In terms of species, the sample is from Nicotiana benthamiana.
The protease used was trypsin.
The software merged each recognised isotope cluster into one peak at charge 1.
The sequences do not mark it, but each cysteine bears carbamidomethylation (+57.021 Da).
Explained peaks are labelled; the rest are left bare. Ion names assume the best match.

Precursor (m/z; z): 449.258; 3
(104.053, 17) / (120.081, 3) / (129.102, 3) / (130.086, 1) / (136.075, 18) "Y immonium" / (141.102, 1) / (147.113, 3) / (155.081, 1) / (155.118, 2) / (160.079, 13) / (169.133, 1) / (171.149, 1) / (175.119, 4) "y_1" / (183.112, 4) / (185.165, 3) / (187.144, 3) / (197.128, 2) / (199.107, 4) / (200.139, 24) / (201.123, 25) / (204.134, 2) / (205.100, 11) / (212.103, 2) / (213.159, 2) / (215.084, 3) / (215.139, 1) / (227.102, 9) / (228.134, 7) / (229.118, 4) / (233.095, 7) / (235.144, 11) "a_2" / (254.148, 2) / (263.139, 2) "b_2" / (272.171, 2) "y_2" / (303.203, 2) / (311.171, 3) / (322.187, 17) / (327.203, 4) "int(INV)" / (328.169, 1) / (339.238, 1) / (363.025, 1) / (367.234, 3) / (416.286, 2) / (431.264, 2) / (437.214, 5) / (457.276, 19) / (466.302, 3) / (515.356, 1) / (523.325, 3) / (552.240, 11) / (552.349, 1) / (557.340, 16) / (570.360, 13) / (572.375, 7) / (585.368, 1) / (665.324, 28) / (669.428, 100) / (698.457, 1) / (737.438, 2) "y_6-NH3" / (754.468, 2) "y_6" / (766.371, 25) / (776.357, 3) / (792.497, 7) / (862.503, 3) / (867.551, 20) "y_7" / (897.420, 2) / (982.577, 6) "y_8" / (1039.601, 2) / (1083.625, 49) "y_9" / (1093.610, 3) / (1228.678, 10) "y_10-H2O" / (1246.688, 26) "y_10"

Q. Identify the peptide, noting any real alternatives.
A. VYTDINVLRPR
Confidence: 99%

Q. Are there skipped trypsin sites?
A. Missed sites: 0.